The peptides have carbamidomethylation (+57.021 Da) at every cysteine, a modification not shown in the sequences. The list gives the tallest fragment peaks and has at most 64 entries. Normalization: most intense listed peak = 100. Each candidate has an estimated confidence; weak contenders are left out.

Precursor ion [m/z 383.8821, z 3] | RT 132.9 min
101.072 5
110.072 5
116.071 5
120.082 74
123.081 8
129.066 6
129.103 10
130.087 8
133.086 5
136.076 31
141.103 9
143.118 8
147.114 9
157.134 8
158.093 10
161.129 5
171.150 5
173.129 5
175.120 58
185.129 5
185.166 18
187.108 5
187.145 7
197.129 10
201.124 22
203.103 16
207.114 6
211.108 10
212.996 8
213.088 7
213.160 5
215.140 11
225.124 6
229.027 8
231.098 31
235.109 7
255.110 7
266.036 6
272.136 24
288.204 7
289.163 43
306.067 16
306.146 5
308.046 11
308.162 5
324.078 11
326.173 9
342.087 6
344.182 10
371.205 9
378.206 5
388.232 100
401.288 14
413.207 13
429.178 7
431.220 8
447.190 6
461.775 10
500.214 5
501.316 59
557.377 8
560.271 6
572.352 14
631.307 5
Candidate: TELSFALVNR
Confidence in the match: 99%
Alternative assignments: nothing close
Chemical formula: C51H84N14O16
Bonds covered: 8 of 9
From protein: Bis(5'-adenosyl)-triphosphatase (FHIT, P49789)
Position in protein: 19-28
Taxon: Homo sapiens
Observed mass: 1148.624 Da
Fragment matches: 120.082 F immonium | 157.134 internal AL-CO | 158.093 y1-NH3 | 173.129 internal LS-CO | 175.120 y1 | 185.129 internal AL | 185.166 internal LV-CO | 201.124 internal LS | 203.103 a2 | 207.114 internal SF-CO | 213.088 b2-H2O | 213.160 internal LV | 231.098 b2 | 235.109 internal SF | 272.136 y2-NH3 | 289.163 y2 | 306.146 internal SFA | 326.173 b3-H2O | 344.182 b3 | 371.205 y3-NH3 | 378.206 p-NH3(3+) | 388.232 y3 | 413.207 b4-H2O | 431.220 b4 | 501.316 y4 | 560.271 b5-H2O | 572.352 y5 | 631.307 b6-H2O

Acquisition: The analysed material came from Homo sapiens. Protein cleavage by trypsin. Fragment ions were generated by HCD.